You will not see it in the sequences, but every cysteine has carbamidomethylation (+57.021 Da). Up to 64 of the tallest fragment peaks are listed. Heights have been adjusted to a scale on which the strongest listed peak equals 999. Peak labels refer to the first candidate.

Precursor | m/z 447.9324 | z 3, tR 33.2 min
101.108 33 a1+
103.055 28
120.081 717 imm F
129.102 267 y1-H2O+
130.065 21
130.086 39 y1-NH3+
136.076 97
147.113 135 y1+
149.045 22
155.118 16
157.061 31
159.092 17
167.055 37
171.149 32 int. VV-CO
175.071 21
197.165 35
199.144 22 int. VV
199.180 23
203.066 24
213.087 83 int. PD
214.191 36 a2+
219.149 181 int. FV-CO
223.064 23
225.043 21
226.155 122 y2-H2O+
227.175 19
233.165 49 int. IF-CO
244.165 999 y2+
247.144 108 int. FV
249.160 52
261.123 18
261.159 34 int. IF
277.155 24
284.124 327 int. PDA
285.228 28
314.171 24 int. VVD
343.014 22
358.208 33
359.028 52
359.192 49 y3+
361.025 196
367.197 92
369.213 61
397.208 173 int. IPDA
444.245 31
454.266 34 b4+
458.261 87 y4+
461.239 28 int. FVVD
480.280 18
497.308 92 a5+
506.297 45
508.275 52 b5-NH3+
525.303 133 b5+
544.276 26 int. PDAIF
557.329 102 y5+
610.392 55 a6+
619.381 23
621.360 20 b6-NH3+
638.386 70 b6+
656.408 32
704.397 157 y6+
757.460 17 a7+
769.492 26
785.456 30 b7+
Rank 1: KIPDAIFVVDPK
Match probability: 99%
Next best: none
Elemental formula: C64H104N14O17; Monoisotopic mass: 1340.7704 Da; Mass error: +3.7 ppm; Share of listed intensity explained: 79%; Protein's organism: Roseburia intestinalis; Residues whose order the peaks leave open: K1-D4

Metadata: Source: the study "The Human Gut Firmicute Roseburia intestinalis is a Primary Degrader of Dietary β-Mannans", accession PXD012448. Organism: Roseburia intestinalis L1-82. Conditions of this sample: strain: L1-82; genome: PRJNA30005; medium: YCFA with 0.5% glucose; time: mid-exponential phase. Proteins were digested with trypsin. For these measurements the instrument was Q Exactive and fragmentation was done by HCD.